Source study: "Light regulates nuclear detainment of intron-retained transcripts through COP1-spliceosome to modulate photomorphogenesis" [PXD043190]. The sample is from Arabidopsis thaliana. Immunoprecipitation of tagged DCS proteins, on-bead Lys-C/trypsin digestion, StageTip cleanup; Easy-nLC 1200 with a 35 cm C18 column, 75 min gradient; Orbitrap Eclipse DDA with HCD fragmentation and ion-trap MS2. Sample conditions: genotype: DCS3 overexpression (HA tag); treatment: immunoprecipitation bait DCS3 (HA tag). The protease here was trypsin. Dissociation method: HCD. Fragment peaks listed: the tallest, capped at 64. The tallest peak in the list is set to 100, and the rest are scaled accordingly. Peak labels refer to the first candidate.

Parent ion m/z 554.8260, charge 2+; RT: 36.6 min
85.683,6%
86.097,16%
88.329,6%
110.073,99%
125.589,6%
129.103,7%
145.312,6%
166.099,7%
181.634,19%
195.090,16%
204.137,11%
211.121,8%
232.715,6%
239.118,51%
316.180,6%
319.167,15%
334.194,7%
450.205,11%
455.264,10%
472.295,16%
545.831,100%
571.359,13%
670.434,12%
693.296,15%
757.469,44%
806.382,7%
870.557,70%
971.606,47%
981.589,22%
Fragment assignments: y4 472.295, y6 670.434, y7 757.469, y8 870.557, y9 971.606, b2 239.118, y4-NH3 455.264, b3-H2O 334.194, a2 211.121, prec-H2O 2+ 545.831, Imm-L/I 86.097, Imm-H 110.073
Possible sequences:
  HTISVVPVTR 99%
PTMs: none | Elemental formula: C49H85N15O14 | Theoretical neutral mass: 1107.6400 Da | Intensity explained: 73% | Bonds covered: 5 of 9 | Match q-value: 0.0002 | Order not fixed by the main ion series: P7-R10